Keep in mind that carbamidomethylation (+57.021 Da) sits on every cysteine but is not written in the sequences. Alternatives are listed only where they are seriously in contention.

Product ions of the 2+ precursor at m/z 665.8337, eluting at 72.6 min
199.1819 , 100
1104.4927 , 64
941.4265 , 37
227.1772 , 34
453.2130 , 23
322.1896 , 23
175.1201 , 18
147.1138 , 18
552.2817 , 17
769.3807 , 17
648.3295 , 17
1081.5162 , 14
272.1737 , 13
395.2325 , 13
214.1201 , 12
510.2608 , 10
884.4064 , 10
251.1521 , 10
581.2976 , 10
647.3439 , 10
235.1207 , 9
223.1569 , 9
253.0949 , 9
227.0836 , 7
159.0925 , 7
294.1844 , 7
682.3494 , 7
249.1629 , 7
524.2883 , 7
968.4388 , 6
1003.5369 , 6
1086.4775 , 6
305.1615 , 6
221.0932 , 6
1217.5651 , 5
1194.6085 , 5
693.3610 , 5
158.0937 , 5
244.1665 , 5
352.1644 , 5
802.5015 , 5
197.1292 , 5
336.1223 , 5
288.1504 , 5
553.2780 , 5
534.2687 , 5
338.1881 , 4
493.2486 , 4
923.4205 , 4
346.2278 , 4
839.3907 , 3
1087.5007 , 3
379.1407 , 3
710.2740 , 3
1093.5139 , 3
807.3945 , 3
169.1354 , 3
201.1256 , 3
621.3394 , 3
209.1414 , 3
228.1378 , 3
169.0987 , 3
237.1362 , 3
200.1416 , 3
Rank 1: IIYGDSTADTFK
Estimated confidence: 99%
PTMs: none
Calculated mass: 1329.6452 Da
Cleavages seen: 11 of 11
Observed mass: 1329.653 Da
Residues the ladder does not order: none
Fragment annotation: 147.1138 is y1; 199.1819 is a2; 221.0932 is internal-YG; 227.1772 is b2; 294.1844 is y2; 336.1223 is internal-YGD; 395.2325 is y3; 510.2608 is y4; 581.2976 is y5; 682.3494 is y6; 769.3807 is y7; 884.4064 is y8; 923.4205 is y9-H2O; 941.4265 is y9; 1086.4775 is y10-H2O; 1104.4927 is y10; 1217.5651 is y11

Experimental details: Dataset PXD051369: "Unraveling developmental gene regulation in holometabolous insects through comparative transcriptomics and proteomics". Origin (species): Bombyx mori. Digestion: trypsin. Mass spectrometer: Orbitrap Exploris 480. Fragmentation method: HCD.